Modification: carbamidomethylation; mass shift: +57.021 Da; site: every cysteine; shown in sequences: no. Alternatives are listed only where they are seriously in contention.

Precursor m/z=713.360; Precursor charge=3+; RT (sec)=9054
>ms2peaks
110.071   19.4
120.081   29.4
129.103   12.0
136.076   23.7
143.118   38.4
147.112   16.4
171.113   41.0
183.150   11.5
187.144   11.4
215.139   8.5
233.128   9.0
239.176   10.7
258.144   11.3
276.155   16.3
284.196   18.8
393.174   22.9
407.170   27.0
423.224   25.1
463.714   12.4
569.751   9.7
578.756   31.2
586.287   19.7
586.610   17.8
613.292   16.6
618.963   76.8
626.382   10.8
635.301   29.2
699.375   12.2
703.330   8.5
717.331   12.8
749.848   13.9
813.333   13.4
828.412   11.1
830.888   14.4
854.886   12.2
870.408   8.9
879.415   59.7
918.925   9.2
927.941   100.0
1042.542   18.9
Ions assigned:
147.112  y1 +K
276.155  y2 +E
423.224  y3 +F
586.287  y4 +Y
699.375  y5 +L
828.412  y6 +E
1042.542  y8 +LT
830.888  y13^2+
879.415  y14^2+ +P
927.941  y15^2+ +P
618.963  y15^3+
171.113  b2 +GL
284.196  b3 +L
129.103  y1-H2O
258.144  y2-H2O
870.408  y14-H2O^2+
918.925  y15-H2O^2+
143.118  a2
187.144  internal-LT-CO
215.139  internal-LT
110.071  imm(H)
120.081  imm(F)
136.076  imm(Y)
First choice: GLLPPYASCHLTELYFEK 99%
Mods: only the fixed ones; Formula: C100H148N22O28S; Theoretical neutral mass: 2137.0554 Da; Cleavages seen: 11 of 17; Taxon: Homo sapiens; Residues the ladder does not order: G1-L2, Y6-H10, L11-T12

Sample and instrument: The origin of the sample is Homo sapiens. Sample details: material: FFPE prostate tissue; extract: whole cell protein extract; method: super-SILAC spike-in, SAX fractionation, Q Exactive. Fragmentation was done with HCD.